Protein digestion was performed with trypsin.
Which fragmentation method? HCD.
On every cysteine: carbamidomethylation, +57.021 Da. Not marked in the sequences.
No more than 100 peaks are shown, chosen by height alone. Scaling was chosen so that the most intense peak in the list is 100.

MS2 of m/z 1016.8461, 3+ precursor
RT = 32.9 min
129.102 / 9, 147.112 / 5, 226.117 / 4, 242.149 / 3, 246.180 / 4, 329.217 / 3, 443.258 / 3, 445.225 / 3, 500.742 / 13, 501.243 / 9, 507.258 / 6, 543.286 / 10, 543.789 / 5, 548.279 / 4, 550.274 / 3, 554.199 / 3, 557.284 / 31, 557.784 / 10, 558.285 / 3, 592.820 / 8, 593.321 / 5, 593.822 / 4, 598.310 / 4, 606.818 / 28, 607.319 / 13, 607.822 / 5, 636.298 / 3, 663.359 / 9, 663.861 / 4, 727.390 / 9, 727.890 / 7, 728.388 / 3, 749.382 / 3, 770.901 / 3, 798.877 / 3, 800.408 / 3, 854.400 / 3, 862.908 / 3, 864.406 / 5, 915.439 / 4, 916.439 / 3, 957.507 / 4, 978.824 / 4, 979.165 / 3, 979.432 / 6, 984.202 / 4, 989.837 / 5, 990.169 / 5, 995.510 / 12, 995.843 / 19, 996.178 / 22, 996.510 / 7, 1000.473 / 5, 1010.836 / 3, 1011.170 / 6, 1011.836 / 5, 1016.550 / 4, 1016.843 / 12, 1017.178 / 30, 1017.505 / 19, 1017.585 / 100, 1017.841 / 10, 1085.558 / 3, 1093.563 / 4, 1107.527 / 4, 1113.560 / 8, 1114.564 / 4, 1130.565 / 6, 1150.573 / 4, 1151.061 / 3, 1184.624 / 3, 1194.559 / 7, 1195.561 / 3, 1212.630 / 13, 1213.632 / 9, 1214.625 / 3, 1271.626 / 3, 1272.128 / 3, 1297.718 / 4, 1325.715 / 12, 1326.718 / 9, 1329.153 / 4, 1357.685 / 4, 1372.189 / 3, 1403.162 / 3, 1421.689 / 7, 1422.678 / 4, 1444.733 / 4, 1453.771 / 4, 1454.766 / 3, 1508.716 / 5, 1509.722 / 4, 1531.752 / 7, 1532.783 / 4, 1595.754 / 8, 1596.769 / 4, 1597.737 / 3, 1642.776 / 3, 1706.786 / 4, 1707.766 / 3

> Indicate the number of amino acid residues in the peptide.
The peptide is 28 residues long.

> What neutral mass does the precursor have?
From (m/z − 1.00728) × 3 we get 3047.516 Da.

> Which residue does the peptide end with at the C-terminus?
K = lysine.

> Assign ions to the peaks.
y1 +K 147.112; y2 +V 246.180; y4 +NM[+15.9949] 507.258; y5 +E 636.298; y6 +I 749.382; y7 +D 864.406; y8 +D 979.432; y9 +K 1107.527; y10 +S 1194.559; y13 +GGL 1421.689; y14 +S 1508.716; y15 +S 1595.754; b9 1000.473; b9^2+ 500.742; b10 +I 1113.560; b10^2+ 557.284; b11 +V 1212.630; b11^2+ 606.818; b12 +I 1325.715; b12^2+ 663.359; b13 +Q 1453.771; b13^2+ 727.390; b14^2+ +S 770.901; b22^2+ 1150.573; b24^2+ +IE 1271.626; y1-H2O 129.102; y3-CH4SO 329.217; y4-CH4SO 443.258; y7-CH4SO 800.408; y8-CH4SO 915.439; y10-CH4SO 1130.565; y13-CH4SO 1357.685; y15-CH4SO 1531.752; y16-NH3 1706.786; b2-H2O 226.117; b8-H2O 854.400; b10-H2O^2+ 548.279; b11-NH3^2+ 598.310; a10 1085.558; a11 1184.624; a12 1297.718; precursor-CH4SO^3+ 995.510; precursor-H2O^3+ 1010.836; precursor^3+ 1016.843; QI internal 242.149; b9^2+ 13C 501.243; b10^2+ 13C 557.784; b10^2+ 13C2 558.285; b11^2+ 13C 607.319; b11^2+ 13C2 607.822; b12^2+ 13C 663.861; b13^2+ 13C 727.890; b13^2+ 13C2 728.388; y8-CH4SO 13C 916.439; precursor-CH4SO^3+ 13C 995.843; precursor-CH4SO^3+ 13C2 996.178; precursor-CH4SO^3+ 13C3 996.510; precursor-H2O^3+ 13C 1011.170; precursor^3+ 13C 1017.178; precursor^3+ 13C2 1017.505; precursor^3+ 13C3 1017.841; b10 13C 1114.564; y10 13C 1195.561; b11 13C 1213.632; b11 13C2 1214.625; b24^2+ 13C 1272.128; b12 13C 1326.718; b13 13C 1454.766; y14 13C 1509.722; y15 13C 1596.769

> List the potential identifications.
1. DKGTGREQQIVIQSSGGLSKDDIENM[+15.9949]VK [99%]

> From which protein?
Stress-70 protein, mitochondrial (HSPA9, P38646), residues 536 to 563.

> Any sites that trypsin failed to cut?
3, on the C-terminal side of K2, R6 and K20.

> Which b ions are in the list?
b9, b10, b11, b12, b13, b14, b22 and b24.